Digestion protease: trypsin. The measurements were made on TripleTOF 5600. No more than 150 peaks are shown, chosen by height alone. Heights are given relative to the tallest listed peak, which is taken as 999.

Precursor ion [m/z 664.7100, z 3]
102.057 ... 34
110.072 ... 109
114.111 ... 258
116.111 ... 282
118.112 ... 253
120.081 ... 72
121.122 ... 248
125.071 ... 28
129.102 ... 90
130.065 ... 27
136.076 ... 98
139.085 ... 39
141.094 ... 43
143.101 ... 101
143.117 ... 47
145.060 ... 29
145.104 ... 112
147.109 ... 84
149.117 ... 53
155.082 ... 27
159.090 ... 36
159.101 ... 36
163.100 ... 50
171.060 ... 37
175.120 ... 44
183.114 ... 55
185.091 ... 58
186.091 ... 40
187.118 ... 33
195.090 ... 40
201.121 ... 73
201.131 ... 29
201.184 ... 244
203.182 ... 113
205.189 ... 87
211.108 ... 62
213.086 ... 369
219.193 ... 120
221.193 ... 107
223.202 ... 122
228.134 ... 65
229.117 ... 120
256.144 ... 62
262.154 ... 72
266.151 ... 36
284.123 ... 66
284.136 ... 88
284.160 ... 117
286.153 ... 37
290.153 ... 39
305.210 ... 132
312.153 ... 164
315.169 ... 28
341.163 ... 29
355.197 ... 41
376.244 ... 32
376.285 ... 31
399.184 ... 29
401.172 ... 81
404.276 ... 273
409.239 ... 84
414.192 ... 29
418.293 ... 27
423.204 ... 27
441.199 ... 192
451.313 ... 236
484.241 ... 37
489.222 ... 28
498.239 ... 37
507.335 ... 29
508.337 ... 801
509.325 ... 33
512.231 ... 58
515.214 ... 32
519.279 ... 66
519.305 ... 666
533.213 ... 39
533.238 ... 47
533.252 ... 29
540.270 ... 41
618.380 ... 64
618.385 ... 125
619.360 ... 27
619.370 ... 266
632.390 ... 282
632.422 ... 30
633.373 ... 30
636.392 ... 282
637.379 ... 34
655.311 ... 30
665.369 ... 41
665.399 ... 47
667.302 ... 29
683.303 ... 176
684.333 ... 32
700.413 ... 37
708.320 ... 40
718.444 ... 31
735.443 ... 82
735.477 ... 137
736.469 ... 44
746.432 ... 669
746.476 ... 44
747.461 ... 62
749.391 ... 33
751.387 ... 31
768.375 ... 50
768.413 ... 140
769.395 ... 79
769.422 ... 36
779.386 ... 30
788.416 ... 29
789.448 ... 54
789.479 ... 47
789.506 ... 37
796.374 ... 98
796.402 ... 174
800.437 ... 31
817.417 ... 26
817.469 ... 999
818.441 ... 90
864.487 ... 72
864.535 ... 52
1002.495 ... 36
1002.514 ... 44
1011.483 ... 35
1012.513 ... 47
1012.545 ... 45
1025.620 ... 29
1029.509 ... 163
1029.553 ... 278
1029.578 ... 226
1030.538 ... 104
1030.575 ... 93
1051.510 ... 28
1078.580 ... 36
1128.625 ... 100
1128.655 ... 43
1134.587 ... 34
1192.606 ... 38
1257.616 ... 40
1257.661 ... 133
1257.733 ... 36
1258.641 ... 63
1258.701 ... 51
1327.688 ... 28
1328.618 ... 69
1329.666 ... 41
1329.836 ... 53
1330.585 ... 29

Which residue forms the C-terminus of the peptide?
That is lysine (K).

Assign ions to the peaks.
114.111,reporter
116.111,reporter
118.112,reporter
121.122,reporter
185.091,internal-PD-CO
201.121,internal-DI-CO
213.086,internal-PD
228.134,internal-IN
229.117,internal-DI
284.123,internal-APD
305.210,intact tag
312.153,internal-PDV
376.285,a1
404.276,b1
441.199,internal-PDVE
451.313,y1
508.337,y2
519.305,b2
618.385,y3-H2O
619.370,y3-NH3
632.390,b3
636.392,y3
718.444,y4-NH3
735.477,y4
746.432,b4
789.479,a5
800.437,b5-NH3
817.469,b5
1012.513,b7-NH3
1029.553,b7
1078.580,y7
1128.625,b8
1257.661,b9

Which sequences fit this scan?
  (+304.21)-VDINAPDVEVQGK(+304.21), confident, 99%

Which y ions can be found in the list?
y1, y2, y3, y4 and y7.

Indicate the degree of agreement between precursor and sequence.
The deviation from the calculated m/z of 664.7122 is -3.4 ppm.

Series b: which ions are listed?
b1, b2, b3, b4, b5, b7, b8 and b9.